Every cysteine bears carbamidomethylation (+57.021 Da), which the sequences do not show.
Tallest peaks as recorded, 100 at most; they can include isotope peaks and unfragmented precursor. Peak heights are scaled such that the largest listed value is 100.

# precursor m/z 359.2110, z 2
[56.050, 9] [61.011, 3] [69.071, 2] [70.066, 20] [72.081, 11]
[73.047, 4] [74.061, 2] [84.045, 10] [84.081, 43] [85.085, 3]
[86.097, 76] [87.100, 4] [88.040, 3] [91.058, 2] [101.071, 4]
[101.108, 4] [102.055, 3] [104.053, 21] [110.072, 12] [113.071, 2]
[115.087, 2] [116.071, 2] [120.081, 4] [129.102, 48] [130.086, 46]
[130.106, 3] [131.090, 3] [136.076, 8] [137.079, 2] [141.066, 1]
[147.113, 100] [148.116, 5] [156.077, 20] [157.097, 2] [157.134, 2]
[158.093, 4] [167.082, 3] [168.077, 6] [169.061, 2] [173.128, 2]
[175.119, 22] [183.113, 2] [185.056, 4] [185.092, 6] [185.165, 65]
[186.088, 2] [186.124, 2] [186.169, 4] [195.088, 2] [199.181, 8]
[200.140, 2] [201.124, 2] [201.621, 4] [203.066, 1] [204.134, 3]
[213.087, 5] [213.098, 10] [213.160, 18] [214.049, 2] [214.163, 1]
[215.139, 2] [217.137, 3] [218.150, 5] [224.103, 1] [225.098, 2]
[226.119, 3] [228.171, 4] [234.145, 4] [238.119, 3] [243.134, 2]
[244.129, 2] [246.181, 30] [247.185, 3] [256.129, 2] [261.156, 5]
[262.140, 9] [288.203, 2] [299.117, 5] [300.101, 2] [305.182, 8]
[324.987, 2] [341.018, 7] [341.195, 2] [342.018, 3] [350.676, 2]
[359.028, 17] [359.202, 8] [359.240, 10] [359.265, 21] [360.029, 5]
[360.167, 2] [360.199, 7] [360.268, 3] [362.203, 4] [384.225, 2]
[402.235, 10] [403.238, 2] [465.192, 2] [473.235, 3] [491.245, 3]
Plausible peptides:
1) IIEGASK	95%
Formula: C31H56N8O11; Error: +0.8 ppm; Explained intensity: 43%; Backbone bonds with an ion: 5 of 6; Organism: Staphylococcus aureus
Identified fragments:
- 147.113: y1
- 234.145: y2
- 305.182: y3
- 362.203: y4
- 491.245: y5
- 129.102: y1-H2O
- 130.086: y1-NH3
- 473.235: y5-H2O
- 199.181: a2
- 84.045: imm. E-H2O
- 84.081: imm. K-NH3
- 86.097: imm. L/I
- 101.108: imm. K
- 102.055: imm. E
- 85.085: imm. K-NH3 isotope
- 87.100: imm. L/I isotope
- 130.106: y1-H2O isotope
- 131.090: y1-NH3 isotope
- 148.116: y1 isotope

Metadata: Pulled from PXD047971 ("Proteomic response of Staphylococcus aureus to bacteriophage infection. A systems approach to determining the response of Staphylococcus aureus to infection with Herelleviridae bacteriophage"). Organism(s): Staphylococcus aureus. Cleaved with trypsin. Recorded on Q Exactive HF.